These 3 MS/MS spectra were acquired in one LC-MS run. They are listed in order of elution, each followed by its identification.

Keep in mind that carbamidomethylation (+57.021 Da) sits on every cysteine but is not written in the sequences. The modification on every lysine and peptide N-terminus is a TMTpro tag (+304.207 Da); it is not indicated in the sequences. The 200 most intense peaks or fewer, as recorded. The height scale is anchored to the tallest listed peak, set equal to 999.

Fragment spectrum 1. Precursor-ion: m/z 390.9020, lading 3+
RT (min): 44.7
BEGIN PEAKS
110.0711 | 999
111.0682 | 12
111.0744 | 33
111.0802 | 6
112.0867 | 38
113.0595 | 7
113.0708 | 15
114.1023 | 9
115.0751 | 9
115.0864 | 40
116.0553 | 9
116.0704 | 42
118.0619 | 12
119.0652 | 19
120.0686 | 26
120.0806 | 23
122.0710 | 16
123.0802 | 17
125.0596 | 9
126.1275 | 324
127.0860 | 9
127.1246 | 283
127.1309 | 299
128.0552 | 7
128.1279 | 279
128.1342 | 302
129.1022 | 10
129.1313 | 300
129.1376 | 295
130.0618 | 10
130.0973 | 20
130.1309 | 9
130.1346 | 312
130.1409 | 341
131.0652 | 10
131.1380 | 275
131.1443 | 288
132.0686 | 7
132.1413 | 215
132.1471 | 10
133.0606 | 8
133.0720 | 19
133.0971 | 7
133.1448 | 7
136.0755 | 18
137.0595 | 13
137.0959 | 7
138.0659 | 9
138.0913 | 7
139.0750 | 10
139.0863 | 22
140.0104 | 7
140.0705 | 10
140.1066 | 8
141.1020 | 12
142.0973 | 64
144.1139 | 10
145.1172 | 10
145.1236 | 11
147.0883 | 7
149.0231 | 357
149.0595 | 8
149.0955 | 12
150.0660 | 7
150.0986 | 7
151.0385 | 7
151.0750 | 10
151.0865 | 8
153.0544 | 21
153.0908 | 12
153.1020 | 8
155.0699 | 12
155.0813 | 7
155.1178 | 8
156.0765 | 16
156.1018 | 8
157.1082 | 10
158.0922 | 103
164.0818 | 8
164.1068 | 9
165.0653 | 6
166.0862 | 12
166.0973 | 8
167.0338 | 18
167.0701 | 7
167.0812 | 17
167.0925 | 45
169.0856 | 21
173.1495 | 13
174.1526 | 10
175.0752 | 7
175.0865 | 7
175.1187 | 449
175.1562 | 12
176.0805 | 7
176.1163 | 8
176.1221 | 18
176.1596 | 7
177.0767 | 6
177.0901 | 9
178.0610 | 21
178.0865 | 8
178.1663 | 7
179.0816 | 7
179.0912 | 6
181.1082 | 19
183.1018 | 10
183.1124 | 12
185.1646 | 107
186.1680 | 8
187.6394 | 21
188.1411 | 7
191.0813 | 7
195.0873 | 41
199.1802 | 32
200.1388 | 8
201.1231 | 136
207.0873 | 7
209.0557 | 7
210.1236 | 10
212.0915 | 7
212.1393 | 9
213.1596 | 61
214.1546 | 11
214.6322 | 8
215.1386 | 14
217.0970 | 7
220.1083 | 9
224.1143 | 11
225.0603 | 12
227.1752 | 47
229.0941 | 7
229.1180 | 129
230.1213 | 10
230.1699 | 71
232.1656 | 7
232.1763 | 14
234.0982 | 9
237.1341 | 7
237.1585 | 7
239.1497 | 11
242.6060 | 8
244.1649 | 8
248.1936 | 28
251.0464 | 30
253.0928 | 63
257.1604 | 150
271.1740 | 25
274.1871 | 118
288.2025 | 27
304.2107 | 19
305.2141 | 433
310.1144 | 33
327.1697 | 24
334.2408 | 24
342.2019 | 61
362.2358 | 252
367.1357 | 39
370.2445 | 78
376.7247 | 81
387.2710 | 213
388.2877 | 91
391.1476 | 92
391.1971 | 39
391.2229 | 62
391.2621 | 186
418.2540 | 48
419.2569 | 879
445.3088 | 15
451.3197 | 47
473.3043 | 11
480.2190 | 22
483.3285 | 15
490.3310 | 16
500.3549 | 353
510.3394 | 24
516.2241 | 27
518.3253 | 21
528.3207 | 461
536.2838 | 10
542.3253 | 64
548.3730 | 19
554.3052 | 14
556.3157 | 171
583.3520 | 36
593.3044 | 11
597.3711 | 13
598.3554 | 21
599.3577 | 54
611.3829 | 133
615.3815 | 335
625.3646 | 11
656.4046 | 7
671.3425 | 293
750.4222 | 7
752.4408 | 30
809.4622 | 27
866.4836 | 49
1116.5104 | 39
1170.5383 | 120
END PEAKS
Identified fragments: 110.07 Imm-H, 111.07 Imm-H isotope, 112.09 Imm-R-NH3, 126.13 reporter ion, 127.12 reporter ion, 127.13 reporter ion, 128.13 reporter ion, 128.13 reporter ion, 129.13 reporter ion, 129.14 reporter ion, 130.13 reporter ion, 130.13 reporter ion, 130.14 reporter ion, 131.14 reporter ion, 131.14 reporter ion, 132.14 reporter ion, 132.15 reporter ion, 133.14 reporter ion, 157.11 y1-H2O, 158.09 y1-NH3, 167.09 GH-CO internal, 175.12 y1, 185.16 LV-CO internal, 186.17 LV-CO internal isotope, 195.09 GH internal, 199.18 IL-CO internal, 201.12 DI-CO internal, 213.16 LV internal, 227.18 IL internal, 229.12 DI internal, 230.12 DI internal isotope, 253.09 HD internal, 257.16 y2-NH3, 274.19 y2, 305.21 cleaved tag, 310.11 GHD internal, 327.17 b4-H2O++, 334.24 a1, 342.20 DIL internal, 362.24 b1, 370.24 y3-NH3, 376.72 y6++, 387.27 y3, 419.26 b2, 483.33 y4-NH3, 500.35 y4, 528.32 a3, 556.32 b3, 597.37 y5-H2O, 598.36 y5-NH3, 615.38 y5, 671.34 b4, 752.44 y6, 809.46 y7
Likeliest peptide: GGHDILVR (confident)

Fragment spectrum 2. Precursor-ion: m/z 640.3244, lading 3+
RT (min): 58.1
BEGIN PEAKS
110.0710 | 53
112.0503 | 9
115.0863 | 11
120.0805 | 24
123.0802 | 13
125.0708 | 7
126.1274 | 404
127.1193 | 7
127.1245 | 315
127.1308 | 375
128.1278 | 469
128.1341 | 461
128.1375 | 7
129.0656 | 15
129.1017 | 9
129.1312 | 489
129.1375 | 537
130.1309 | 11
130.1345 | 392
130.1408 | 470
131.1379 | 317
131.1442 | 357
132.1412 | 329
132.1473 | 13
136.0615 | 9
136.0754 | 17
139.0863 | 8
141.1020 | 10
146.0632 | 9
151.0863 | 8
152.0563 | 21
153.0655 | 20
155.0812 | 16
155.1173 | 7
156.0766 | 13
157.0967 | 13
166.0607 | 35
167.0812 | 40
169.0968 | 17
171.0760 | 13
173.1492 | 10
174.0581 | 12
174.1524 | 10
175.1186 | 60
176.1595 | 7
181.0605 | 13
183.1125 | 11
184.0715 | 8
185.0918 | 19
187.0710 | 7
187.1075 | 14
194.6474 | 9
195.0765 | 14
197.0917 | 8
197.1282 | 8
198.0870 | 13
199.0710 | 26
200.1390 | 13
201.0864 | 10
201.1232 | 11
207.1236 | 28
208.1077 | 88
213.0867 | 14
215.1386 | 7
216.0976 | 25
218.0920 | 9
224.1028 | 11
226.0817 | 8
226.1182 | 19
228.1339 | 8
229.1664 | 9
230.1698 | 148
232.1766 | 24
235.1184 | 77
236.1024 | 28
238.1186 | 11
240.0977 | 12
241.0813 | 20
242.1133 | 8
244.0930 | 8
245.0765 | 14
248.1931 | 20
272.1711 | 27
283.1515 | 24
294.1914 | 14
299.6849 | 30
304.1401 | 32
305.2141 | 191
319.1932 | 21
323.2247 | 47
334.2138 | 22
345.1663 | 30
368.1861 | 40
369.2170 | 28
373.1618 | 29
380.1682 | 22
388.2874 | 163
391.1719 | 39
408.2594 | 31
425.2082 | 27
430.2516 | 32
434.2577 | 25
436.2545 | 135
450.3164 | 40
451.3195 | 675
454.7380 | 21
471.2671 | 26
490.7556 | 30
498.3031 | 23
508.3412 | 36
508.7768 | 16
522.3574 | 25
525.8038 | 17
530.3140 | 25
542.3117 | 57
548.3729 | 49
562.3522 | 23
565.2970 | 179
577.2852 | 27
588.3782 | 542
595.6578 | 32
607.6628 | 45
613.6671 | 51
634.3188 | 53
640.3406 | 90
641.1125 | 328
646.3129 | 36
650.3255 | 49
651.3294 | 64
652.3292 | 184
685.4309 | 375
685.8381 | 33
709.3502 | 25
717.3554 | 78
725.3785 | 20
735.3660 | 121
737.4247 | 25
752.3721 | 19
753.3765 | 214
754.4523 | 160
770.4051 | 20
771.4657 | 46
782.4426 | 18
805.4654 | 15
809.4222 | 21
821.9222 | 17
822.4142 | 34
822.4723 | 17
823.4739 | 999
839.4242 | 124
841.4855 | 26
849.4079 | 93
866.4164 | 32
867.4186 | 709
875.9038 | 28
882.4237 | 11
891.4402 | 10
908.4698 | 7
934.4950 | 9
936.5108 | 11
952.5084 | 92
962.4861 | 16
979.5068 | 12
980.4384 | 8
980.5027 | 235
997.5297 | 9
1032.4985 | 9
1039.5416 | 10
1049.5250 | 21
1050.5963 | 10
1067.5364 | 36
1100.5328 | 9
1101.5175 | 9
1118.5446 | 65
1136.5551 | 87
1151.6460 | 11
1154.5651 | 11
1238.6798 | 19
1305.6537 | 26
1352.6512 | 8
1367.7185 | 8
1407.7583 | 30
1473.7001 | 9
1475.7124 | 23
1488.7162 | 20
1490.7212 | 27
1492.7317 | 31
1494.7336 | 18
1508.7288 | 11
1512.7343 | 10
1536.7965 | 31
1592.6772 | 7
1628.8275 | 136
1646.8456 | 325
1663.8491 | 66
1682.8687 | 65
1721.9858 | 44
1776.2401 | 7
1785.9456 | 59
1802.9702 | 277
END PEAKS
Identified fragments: 110.07 Imm-H, 126.13 reporter ion, 127.12 reporter ion, 127.12 reporter ion, 127.13 reporter ion, 128.13 reporter ion, 128.13 reporter ion, 128.14 reporter ion, 129.13 reporter ion, 129.14 reporter ion, 130.13 reporter ion, 130.13 reporter ion, 130.14 reporter ion, 131.14 reporter ion, 131.14 reporter ion, 132.14 reporter ion, 132.15 reporter ion, 183.11 LS-H2O internal, 198.09 TN-H2O internal, 200.14 NL-CO internal, 201.12 LS internal, 207.12 PH-CO internal, 216.10 TN internal, 228.13 NL internal, 235.12 PH internal, 305.21 cleaved tag, 408.26 a1, 436.25 b1, 451.32 y1, 565.30 b2, 588.38 y2, 607.66 p-H3PO4+++, 634.32 y8++, 652.33 b3, 685.43 y3, 685.84 b10-H3PO4++, 725.38 a4, 735.37 b4-H2O, 753.38 b4, 754.45 y4-H3PO4, 839.42 a5, 841.49 y5-H3PO4, 849.41 b5-H2O, 867.42 b5, 952.51 a6, 962.49 b6-H2O, 980.50 b6, 1039.54 a7, 1049.53 b7-H2O, 1067.54 b7, 1136.56 b8-H3PO4
Likeliest peptide: MESTNLSS(ph)PHK (confident)

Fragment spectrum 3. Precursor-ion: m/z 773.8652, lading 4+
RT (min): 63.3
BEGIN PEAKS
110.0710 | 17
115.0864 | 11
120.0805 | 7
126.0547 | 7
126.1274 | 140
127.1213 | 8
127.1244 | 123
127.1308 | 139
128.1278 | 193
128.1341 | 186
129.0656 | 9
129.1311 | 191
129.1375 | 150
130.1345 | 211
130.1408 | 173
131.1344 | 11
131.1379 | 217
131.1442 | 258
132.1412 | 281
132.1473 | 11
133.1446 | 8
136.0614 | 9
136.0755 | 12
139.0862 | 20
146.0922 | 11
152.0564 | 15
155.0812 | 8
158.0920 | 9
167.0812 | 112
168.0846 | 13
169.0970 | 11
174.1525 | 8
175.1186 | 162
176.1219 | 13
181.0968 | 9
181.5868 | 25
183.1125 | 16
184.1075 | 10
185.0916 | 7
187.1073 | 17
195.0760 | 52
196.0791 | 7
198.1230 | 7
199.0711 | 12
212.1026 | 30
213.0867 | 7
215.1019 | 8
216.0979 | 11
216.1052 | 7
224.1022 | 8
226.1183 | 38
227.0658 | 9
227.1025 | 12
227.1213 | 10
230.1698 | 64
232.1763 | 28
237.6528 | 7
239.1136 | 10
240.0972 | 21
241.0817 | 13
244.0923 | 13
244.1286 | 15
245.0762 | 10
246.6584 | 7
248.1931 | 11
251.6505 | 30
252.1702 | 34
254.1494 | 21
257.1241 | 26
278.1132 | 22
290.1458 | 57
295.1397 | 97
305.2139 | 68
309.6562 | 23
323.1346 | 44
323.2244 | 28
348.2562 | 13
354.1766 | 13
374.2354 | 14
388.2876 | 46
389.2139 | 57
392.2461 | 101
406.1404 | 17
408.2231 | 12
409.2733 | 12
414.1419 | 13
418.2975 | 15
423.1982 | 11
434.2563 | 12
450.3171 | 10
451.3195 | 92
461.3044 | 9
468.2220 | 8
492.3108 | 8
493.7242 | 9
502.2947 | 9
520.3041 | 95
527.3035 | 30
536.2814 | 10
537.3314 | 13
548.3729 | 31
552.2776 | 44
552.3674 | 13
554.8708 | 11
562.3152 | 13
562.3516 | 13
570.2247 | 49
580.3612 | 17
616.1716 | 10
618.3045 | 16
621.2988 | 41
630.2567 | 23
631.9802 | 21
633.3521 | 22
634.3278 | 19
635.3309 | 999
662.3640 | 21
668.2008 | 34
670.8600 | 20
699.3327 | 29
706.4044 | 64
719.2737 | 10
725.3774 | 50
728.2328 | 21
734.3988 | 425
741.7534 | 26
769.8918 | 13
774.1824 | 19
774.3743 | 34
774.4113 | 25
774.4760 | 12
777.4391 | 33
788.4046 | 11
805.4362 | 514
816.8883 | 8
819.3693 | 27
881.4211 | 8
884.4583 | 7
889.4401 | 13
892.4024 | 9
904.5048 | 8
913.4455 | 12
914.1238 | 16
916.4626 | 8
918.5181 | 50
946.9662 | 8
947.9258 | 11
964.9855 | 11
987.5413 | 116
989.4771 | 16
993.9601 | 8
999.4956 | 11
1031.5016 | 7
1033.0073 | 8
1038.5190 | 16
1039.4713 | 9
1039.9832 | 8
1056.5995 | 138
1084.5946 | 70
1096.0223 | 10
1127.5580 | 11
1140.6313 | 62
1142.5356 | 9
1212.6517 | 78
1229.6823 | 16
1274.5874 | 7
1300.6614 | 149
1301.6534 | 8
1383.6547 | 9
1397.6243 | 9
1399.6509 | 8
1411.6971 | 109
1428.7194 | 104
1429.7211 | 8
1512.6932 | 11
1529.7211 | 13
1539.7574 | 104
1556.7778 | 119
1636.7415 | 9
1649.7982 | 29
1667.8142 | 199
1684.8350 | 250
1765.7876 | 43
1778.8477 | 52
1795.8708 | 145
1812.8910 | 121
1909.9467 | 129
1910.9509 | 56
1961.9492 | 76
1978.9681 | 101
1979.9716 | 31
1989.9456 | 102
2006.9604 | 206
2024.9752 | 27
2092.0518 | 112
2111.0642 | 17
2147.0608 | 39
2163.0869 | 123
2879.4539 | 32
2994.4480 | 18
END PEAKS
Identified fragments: 126.13 reporter ion, 127.12 reporter ion, 127.12 reporter ion, 127.13 reporter ion, 128.13 reporter ion, 128.13 reporter ion, 129.13 reporter ion, 129.14 reporter ion, 130.13 reporter ion, 130.14 reporter ion, 131.13 reporter ion, 131.14 reporter ion, 131.14 reporter ion, 132.14 reporter ion, 132.15 reporter ion, 133.14 reporter ion, 136.08 Imm-Y, 158.09 y1-NH3, 175.12 y1, 176.12 y1 isotope, 187.11 DV-CO internal, 198.12 PQ-CO internal, 215.10 DV internal, 216.10 QD-CO internal, 226.12 PQ internal, 227.12 PQ internal isotope, 244.09 QD internal, 257.12 QQ internal, 290.15 y2, 305.21 cleaved tag, 354.18 PQQ internal, 389.21 y3, 392.25 b1, 492.31 a2, 502.29 b2-H2O, 520.30 b2, 527.30 y6-H3PO4++, 552.28 y4, 618.30 b3-NH3, 621.30 y5-H3PO4, 635.33 b3, 706.40 a4, 719.27 y5, 734.40 b4, 777.44 a5, 788.40 b5-NH3, 805.44 b5, 819.37 y10-NH3++, 918.52 b6, 987.54 b7-H3PO4, 1084.59 b8-H3PO4, 1140.63 y7-H3PO4, 1212.65 b9-H3PO4, 1300.66 y8-H3PO4, 1301.65 y8-H3PO4 isotope, 1428.72 y9-H3PO4, 1429.72 y9-H3PO4 isotope, 1556.78 y10-H3PO4, 1636.74 y10-H2O, 1684.84 y11-H3PO4, 1765.79 y11-NH3, 1812.89 y12-H3PO4, 1909.95 y13-H3PO4, 1910.95 y13-H3PO4 isotope
Likeliest peptide: SQDVAIS(ph)PQQQQCSKS(ph)YVDR (confident)

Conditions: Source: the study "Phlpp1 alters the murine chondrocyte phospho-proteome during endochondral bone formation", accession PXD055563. Taxon: Mus musculus. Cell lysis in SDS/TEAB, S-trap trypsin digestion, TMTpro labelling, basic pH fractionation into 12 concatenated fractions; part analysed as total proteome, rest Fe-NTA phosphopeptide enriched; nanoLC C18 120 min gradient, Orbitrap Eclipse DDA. Conditions of this sample: material: chondrocytes; extract: phosphopeptide enriched (Fe-NTA); fraction: 11. Enzymatic digestion was performed using trypsin.